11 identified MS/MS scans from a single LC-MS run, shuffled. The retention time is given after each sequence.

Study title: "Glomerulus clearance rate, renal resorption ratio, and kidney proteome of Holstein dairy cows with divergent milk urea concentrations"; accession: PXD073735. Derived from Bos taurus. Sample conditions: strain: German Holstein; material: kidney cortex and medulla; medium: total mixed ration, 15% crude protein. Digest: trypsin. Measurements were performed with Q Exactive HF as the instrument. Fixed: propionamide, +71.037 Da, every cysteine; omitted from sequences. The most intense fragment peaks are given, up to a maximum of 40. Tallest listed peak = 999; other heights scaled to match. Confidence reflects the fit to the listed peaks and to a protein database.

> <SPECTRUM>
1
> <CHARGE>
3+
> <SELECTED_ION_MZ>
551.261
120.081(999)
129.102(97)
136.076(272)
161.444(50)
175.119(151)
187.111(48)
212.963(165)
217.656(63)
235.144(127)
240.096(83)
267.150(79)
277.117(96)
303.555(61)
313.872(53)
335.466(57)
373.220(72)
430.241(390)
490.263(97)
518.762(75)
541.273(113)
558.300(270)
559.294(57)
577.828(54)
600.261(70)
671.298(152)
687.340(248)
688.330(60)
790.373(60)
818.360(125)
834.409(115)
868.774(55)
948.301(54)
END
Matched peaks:
175.119,y1 +R
373.220,y3 +PT
187.111,y3 2+
430.241,y4 +G
558.300,y5 +Q
687.340,y6 +E
834.409,y7 +F
600.261,b7
671.298,b8 +A
818.360,b9 +F
541.273,y5-NH3
790.373,a9
277.117,int FE
120.081,F immonium
Ranked matches:
#1 APGSASEAFFEQGPTR (99%)
Elution time: 50.9 minutes

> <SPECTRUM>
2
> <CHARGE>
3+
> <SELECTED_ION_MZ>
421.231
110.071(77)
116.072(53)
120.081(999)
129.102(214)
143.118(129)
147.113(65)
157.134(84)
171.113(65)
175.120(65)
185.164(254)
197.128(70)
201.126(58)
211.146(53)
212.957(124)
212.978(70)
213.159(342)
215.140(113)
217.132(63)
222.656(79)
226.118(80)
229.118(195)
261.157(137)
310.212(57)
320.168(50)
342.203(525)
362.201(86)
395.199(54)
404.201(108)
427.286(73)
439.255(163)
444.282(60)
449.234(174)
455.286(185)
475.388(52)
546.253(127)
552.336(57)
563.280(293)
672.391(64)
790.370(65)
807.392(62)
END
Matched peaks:
147.113,y1 +K
261.157,y2 +N
362.201,y3 +T
449.234,y4 +S
563.280,y5 +N
807.392,y7 +PF
404.201,y7 2+
213.159,b2 +IV
342.203,b3 +E
455.286,b4 +I
552.336,b5 +P
129.102,y1-H2O
546.253,y5-NH3
790.370,y7-NH3
395.199,y7-H2O 2+
185.164,a2
211.146,int IP
229.118,int VE
439.255,int VEIP
120.081,F immonium
Ranked matches:
#1 IVEIPFNSTNK (99%)
Elution time: 54.4 minutes

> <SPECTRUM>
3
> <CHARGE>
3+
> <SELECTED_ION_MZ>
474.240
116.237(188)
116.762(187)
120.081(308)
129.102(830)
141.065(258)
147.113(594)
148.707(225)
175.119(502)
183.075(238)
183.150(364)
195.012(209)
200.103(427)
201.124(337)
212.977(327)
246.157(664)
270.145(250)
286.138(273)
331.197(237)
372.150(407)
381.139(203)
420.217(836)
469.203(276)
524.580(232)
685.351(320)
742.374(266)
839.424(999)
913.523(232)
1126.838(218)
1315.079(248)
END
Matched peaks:
147.113,y1 +K
331.197,y3 +SP
685.351,y6 +PQE
742.374,y7 +G
839.424,y8 +P
420.217,y8 2+
200.103,b2 +AQ
372.150,b4 +GD
469.203,b5 +P
129.102,y1-H2O
286.138,y5-NH3 2+
183.075,b2-NH3
Ranked matches:
#1 AQGDPIPGPQESPK (99%)
Elution time: 32.7 minutes

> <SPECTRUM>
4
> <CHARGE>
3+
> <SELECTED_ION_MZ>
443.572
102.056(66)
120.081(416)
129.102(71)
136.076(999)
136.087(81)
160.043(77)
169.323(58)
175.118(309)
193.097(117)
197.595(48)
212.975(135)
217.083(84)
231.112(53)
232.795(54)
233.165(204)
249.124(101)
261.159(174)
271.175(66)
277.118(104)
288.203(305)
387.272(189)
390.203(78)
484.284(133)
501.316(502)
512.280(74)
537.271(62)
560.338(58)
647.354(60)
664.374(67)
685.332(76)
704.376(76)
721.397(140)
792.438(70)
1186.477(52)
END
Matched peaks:
175.118,y1 +R
288.203,y2 +L
387.272,y3 +V
501.316,y4 +N
664.374,y5 +Y
721.397,y6 +G
792.438,y7 +A
261.159,b2 +LF
390.203,b3 +E
537.271,b4 +F
271.175,y2-NH3
484.284,y4-NH3
647.354,y5-NH3
704.376,y6-NH3
233.165,a2
249.124,int FE-CO
277.118,int FE
102.056,E immonium
120.081,F immonium
136.076,Y immonium
Ranked matches:
#1 LFEFAGYNVLR (99%)
Elution time: 78.7 minutes

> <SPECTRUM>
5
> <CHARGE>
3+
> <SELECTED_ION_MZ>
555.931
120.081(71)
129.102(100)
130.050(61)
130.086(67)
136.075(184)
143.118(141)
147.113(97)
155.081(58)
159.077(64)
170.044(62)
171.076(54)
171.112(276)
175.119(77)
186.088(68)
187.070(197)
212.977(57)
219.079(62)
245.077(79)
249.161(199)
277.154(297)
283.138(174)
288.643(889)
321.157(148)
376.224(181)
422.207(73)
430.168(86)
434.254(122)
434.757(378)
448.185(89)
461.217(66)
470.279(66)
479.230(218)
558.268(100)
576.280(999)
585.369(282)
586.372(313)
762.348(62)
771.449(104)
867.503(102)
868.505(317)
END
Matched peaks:
147.113,y1 +K
321.157,y2 +C
422.207,y3 +T
479.230,y4 +G
576.280,y5 +P
288.643,y5 2+
762.348,y7 +GE
277.154,b2 +YL
376.224,b3 +V
129.102,y1-H2O
130.086,y1-NH3
461.217,y4-H2O
558.268,y5-H2O
249.161,a2
155.081,int PG
159.077,int GT
186.088,int NA
187.070,int AD
245.077,int DE
136.075,Y immonium
Ranked matches:
#1 YLVVNADEGEPGTCK (99%)
Elution time: 43.4 minutes

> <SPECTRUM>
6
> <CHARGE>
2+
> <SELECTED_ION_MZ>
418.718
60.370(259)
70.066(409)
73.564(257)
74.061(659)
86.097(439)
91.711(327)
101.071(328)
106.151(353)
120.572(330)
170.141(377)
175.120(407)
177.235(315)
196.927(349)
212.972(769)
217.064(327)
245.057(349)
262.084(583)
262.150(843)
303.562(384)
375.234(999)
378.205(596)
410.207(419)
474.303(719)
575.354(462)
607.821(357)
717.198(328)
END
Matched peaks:
175.120,y1 +R
262.150,y2 +S
375.234,y3 +L
474.303,y4 +V
575.354,y5 +T
262.084,b2 +M[Oxidation]N
245.057,b2-NH3
410.207,p-NH3 2+
74.061,T immonium
86.097,L/I immonium
Ranked matches:
#1 M[Oxidation]NTVLSR (99%)
Elution time: 18.5 minutes

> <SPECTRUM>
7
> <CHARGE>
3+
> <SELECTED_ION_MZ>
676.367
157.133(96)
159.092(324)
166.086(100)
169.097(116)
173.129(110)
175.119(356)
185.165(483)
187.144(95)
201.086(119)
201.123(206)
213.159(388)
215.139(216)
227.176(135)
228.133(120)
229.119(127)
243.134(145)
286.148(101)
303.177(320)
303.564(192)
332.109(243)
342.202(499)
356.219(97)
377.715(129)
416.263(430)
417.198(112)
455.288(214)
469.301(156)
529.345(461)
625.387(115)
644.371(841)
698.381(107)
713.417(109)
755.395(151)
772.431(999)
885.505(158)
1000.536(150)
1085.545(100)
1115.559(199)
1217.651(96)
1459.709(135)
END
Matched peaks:
175.119,y1 +R
303.177,y2 +Q
416.263,y3 +I
529.345,y4 +L
644.371,y5 +D
772.431,y6 +Q
885.505,y7 +I
1000.536,y8 +D
1115.559,y9 +D
1459.709,y12 +GWT
213.159,b2 +LV
342.202,b3 +E
455.288,b4 +L
625.387,b6 +LG
286.148,y2-NH3
755.395,y6-NH3
377.715,y6-H2O 2+
185.165,a2
201.123,int VE-CO
215.139,int EL-CO
227.176,int LL
229.119,int VE
243.134,int EL
332.109,int TDD
356.219,int ELL
159.092,W immonium
Ranked matches:
#1 LVELLGWTDDIQDLIQR (99%)
Elution time: 85.7 minutes

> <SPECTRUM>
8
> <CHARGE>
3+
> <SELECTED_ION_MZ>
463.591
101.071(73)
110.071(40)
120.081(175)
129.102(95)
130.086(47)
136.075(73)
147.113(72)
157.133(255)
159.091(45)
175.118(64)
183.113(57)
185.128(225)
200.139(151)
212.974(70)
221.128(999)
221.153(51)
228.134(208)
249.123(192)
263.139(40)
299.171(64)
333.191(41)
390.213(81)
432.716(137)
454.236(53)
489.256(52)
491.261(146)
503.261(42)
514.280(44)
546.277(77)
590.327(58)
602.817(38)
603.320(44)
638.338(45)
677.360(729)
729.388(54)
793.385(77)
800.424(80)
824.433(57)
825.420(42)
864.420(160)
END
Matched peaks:
175.118,y1 +R
793.385,y6
864.420,y7 +A
432.716,y7 2+
489.256,y8 2+ +I
546.277,y9 2+ +N
602.817,y10 2+ +L
638.338,y11 2+ +A
185.128,b2 +LA
200.139,y3-NH3 2+
729.388,y6-CH4SO
800.424,y7-CH4SO
514.280,y9-CH4SO 2+
157.133,a2
299.171,int ALN
603.320,y10 2+ iso1
Ranked matches:
#1 LALNIADDM[Oxidation]LKR (99%)
Probably co-isolated: TFSVTGWK (2+), giving y1 147.113, b2 249.123, y2 333.191, y3 390.213, y4 491.261, y5 590.327, y6 677.360, y7 824.433
Elution time: 50.9 minutes

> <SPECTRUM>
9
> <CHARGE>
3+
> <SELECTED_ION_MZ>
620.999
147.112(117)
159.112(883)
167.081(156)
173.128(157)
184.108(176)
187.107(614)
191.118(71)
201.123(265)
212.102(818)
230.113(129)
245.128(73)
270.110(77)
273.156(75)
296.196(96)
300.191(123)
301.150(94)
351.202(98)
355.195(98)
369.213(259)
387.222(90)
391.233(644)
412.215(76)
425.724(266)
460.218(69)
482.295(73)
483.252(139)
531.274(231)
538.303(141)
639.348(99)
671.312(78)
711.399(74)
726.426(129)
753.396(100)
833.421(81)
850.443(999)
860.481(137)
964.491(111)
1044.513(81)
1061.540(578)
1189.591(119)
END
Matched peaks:
147.112,y1 +K
391.233,y3 +PF
538.303,y4 +F
639.348,y5 +T
753.396,y6 +N
850.443,y7 +P
425.724,y7 2+
964.491,y8 +N
1061.540,y9 +P
531.274,y9 2+
1189.591,y11 +GA
187.107,b2 +SV
300.191,b3 +I
387.222,b4 +S
833.421,y7-NH3
1044.513,y9-NH3
369.213,b4-H2O
482.295,b5-H2O
711.399,b8-H2O
159.112,a2
173.128,int IS-CO
184.108,int PN-CO
201.123,int IS
212.102,int PN
230.113,int ATG
245.128,int FP
301.150,int ATGA
460.218,int PNTF
671.312,int PNPNTF
Ranked matches:
#1 SVISLATGAPNPNTFPFK (99%)
Elution time: 76.7 minutes

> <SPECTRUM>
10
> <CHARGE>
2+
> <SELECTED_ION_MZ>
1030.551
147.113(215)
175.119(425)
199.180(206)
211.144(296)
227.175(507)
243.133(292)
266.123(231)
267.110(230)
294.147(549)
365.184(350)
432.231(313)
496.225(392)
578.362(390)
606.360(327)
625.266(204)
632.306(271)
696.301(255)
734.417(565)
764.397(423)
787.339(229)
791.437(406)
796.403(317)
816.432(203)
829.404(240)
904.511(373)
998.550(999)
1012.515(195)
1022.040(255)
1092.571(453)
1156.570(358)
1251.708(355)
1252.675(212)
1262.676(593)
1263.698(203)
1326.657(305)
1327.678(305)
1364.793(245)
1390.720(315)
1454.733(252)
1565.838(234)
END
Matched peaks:
147.113,y1 +K
294.147,y2 +M[Oxidation]
365.184,y3 +A
496.225,y4 +M
625.266,y5 +E
696.301,y6 +A
1156.570,y10
1454.733,y13 +QGI
796.403,y14 2+ +H
227.175,b2 +LL
606.360,b5 +IEH
734.417,b6 +Q
791.437,b7 +G
904.511,b8 +I
1251.708,b11 +SFL
1364.793,b12 +L
632.306,y6-CH4SO
1092.571,y10-CH4SO
1262.676,y12-CH4SO
764.397,y14-CH4SO 2+
199.180,a2
578.362,a5
998.550,p-CH4SO 2+
1022.040,p-NH3 2+
243.133,int IE
266.123,int HQ
267.110,int EH
Ranked matches:
#1 LLIEHQGISFLLAEMAM[Oxidation]K (99%)
Elution time: 85.9 minutes

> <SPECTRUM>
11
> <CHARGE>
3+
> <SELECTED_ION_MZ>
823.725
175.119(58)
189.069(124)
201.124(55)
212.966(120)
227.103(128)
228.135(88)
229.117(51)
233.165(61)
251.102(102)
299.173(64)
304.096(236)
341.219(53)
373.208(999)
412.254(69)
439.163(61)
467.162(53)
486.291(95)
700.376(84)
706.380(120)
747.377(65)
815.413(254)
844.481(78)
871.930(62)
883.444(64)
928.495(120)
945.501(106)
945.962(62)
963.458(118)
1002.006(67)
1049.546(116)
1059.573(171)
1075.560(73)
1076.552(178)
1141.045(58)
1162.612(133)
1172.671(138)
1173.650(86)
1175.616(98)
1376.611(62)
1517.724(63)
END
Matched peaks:
373.208,y3 +PEK
486.291,y4 +I
700.376,y6 +DV
815.413,y7 +D
928.495,y8 +L
1075.560,y9 +F
1162.612,y10 +S
871.930,y15 2+
1002.006,y17 2+ +LF
1141.045,y19 2+ +DY
189.069,b2 +GM
304.096,b3 +D
467.162,b4 +Y
1376.611,b12-H2O
439.163,a4
201.124,int LS
227.103,int PE
229.117,int DL
Ranked matches:
#1 GMDYLFSQHDLSFLDDVIPEK (99%)
Probably co-isolated: GVAALTSDPAVQAIVLDTASDVLDK (3+), giving b3 228.135, b4 299.173, b5 412.254, b10 883.444, y9 963.458, y11 1175.616
Elution time: 84.7 minutes